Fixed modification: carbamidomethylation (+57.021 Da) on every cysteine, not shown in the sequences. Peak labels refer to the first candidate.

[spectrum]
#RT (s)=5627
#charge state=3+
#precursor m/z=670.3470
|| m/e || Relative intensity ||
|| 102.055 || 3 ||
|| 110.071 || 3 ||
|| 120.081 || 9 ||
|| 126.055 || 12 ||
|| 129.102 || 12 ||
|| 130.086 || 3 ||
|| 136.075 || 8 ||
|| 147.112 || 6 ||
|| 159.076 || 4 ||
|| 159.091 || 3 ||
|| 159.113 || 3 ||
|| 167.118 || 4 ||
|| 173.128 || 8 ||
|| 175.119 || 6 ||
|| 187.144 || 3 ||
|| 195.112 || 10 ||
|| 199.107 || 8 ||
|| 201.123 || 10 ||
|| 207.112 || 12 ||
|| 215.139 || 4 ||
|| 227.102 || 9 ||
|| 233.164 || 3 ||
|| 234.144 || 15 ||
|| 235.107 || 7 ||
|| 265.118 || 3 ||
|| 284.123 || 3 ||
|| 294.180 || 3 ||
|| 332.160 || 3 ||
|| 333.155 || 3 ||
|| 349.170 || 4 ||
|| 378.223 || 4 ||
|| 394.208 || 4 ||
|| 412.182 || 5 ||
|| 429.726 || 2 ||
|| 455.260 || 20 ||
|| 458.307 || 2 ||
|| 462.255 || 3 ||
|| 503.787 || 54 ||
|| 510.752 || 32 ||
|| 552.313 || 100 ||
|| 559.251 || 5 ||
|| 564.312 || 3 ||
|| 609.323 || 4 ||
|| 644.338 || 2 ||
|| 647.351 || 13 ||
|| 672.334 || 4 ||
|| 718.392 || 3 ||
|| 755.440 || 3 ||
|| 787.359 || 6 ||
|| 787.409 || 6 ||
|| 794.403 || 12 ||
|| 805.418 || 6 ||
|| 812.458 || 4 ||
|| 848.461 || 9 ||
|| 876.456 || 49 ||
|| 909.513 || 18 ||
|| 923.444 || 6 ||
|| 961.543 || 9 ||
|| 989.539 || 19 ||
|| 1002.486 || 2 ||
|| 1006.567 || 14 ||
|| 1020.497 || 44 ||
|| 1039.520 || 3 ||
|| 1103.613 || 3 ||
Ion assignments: 147.112: y1 +K | 234.144: y2 +S | 349.170: y3 +D | 462.255: y4 +I | 609.323: y5 +F | 794.403: y7 +GQ | 923.444: y8 +E | 1020.497: y9 +P | 510.752: y9^2 | 647.351: b5 | 718.392: b6 +A | 805.418: b7 +S | 876.456: b8 +A | 989.539: b9 +I | 129.102: y1-H2O | 130.086: y1-NH3 | 1002.486: y9-H2O | 787.409: b7-H2O | 394.208: b7-H2O^2 | 429.726: b8-H2O^2 | 848.461: a8 | 961.543: a9 | 284.123: PEG internal | 333.155: GQF internal | 412.182: PEGQ internal | 559.251: PEGQF internal | 672.334: PEGQFI internal | 102.055: imm. E | 120.081: imm. F | 136.075: imm. Y
Best hit: YRVLN[+0.9840]ASAIPEGQFIDSK
Posterior probability: 99%
Mods: deamidation on N5 | Formula: C90H141N23O29 | Error: -3.7 ppm | Protein: Myosin-3 (MYH3, P11055) | Observed mass: 2008.019 Da | Order taken from the database: Y1-N5, G12-Q13

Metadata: The sample analysed here came from Homo sapiens. Sample conditions: method: strong cation exchange fractionation; extract: strong cation exchange peptide fraction; fraction: SCX fraction 5. Protease used: trypsin. Peptide fragmentation: HCD.